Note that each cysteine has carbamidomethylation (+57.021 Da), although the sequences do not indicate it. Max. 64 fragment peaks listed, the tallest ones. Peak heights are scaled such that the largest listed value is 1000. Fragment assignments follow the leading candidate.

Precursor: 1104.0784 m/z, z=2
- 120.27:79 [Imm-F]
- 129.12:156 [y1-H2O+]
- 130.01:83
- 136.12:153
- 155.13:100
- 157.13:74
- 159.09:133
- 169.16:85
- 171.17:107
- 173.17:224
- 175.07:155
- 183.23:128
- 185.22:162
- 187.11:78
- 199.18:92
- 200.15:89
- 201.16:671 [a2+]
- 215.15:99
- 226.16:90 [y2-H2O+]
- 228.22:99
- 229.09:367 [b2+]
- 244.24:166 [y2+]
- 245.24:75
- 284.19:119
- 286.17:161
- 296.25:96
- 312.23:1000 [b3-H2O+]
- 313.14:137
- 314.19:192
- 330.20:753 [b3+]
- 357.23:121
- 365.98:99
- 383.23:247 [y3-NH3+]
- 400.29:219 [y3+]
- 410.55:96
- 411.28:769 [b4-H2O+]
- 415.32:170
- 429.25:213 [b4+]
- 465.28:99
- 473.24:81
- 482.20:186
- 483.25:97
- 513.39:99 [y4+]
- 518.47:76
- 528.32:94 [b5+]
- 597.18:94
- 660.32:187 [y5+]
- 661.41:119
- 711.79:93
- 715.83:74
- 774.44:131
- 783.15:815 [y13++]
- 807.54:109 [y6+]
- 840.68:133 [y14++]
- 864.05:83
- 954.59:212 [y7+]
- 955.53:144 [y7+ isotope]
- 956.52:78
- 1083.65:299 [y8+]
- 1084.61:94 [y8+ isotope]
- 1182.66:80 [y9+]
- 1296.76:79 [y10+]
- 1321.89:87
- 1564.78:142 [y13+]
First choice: DLTVVDPGNNVEFFFLRPK
ID confidence: 99%
Molecular formula: C103H155N25O29 | Intensity explained: 62% | Cleavages seen: 14 of 18 | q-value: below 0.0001 | From protein: ATP phosphoribosyltransferase (hisG, A0QZX1) | Precursor neutral mass: 2206.142 Da | Order not shown by the fragments: D1-L2, P7-N9, P18-K19

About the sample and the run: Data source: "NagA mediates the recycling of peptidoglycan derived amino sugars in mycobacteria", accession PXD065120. The sample comes from Mycolicibacterium smegmatis. Proteolysis was carried out with trypsin. MS used: Orbitrap Fusion. Fragment m/z values are accurate only to about 0.5.